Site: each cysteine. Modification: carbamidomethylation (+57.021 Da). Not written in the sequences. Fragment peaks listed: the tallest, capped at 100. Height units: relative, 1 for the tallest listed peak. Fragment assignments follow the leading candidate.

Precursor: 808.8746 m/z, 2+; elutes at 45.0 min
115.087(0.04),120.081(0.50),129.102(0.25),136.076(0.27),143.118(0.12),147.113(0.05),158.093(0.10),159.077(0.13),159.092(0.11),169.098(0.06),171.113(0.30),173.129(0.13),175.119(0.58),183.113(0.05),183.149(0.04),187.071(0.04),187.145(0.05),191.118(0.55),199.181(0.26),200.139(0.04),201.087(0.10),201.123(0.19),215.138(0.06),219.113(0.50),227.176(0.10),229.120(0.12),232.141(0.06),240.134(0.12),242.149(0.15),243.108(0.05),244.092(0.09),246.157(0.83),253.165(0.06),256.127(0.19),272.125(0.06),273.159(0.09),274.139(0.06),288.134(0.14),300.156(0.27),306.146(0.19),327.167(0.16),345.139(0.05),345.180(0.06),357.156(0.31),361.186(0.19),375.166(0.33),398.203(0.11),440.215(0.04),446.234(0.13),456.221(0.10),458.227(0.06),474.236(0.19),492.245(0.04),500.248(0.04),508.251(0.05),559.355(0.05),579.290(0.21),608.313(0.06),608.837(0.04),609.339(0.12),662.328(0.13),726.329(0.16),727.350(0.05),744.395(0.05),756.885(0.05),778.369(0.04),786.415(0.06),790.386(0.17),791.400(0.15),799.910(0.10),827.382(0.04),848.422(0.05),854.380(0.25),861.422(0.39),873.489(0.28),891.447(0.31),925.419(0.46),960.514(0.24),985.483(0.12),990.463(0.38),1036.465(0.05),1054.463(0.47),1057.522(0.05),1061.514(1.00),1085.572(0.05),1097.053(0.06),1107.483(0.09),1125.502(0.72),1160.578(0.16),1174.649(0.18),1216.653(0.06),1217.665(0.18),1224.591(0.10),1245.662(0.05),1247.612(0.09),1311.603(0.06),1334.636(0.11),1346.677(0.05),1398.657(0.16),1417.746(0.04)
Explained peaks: 175.119 y1 +R; 246.157 y2 +A; 361.186 y3 +D; 508.251 y4 +F; 579.290 y5 +A; 726.329 y6 +M(+15.99); 854.380 y7 +Q; 925.419 y8 +A; 1054.463 y9 +E; 1125.502 y10 +A; 1311.603 y12 +SV; 219.113 b2 +AF; 306.146 b3 +S; 492.245 b5 +SV; 158.093 y1-NH3; 662.328 y6-CH4SO; 790.386 y7-CH4SO; 861.422 y8-CH4SO; 990.463 y9-CH4SO; 1036.465 y9-H2O; 1107.483 y10-H2O; 1160.578 y11-CH4SO; 1247.612 y12-CH4SO; 1334.636 y13-CH4SO; 288.134 b3-H2O; 375.166 b4-H2O; 474.236 b5-H2O; 191.118 a2; 143.118 internal VA-CO; 159.077 internal DA-CO; 171.113 internal VA; 187.071 internal DA; 201.087 internal AE; 256.127 internal SSV-H2O; 272.125 internal AEA; 274.139 internal SSV; 300.156 internal VAE; 345.180 internal SSVA; 120.081 Imm-F
Putative peptide: AFSSVAEAQM(+15.99)AFDAR [very high, 99%]
PTMs: oxidation on M10
Cleavages seen: 12 of 14
Protein: DNA-directed RNA polymerase subunit beta' (rpoC, Q0RRS9)
Position in protein: 601-615
Measured neutral mass: 1615.735 Da
Order taken from the database: A1-F2, S4-V5

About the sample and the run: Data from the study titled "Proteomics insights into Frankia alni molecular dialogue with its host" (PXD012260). Species sampled: Frankia alni ACN14a. The sample: strain: ACN14a. Proteins were digested with trypsin. Analysis was carried out on Q Exactive.